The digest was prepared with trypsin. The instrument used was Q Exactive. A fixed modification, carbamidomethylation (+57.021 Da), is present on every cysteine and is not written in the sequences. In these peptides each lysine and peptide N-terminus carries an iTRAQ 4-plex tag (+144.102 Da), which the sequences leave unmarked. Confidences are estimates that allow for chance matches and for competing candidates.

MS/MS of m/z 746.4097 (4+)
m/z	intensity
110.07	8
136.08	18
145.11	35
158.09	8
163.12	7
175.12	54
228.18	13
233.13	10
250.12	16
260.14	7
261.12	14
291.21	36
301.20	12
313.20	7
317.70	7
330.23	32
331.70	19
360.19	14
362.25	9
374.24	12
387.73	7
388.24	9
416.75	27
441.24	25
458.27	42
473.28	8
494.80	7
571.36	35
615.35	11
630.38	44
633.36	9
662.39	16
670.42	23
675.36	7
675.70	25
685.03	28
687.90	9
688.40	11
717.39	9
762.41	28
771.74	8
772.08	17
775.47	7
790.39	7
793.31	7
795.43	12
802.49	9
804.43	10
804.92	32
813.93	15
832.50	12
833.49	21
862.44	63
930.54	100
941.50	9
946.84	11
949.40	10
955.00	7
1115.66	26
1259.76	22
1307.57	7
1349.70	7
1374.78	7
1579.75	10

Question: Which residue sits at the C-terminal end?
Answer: Arginine [R].

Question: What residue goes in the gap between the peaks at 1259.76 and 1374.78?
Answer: The match is asparagine (N) with deamidation: gap 115.02, residue mass 115.03.

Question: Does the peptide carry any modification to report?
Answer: Yep: deamidation on N13.

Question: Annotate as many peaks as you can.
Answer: 175.12 = y1, 458.27 = y4, 571.36 = y5, 670.42 = y6, 833.49 = y7, 930.54 = y8, 1259.76 = y10, 630.38 = y10++, 1374.78 = y11, 687.90 = y11++, 662.39 = b3, 331.70 = b3++, 775.47 = b4, 388.24 = b4++, 832.50 = b5, 416.75 = b5++, 494.80 = b7++, 804.92 = b12++, 862.44 = b13++, 685.03 = b15+++, 717.39 = b16+++, 771.74 = b17+++, 158.09 = y1-NH3, 441.24 = y4-NH3, 233.13 = int. PY-CO, 261.12 = int. PY, 330.23 = int. GK, 360.19 = int. PYV, 136.08 = immonium Y, 145.11 = cleaved tag, 688.40 = y11++ isotope, 772.08 = b17+++ isotope

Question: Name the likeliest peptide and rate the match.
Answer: {"KMNLGVGAYRDDN(deam)GKPYVLPSVR": "99%"}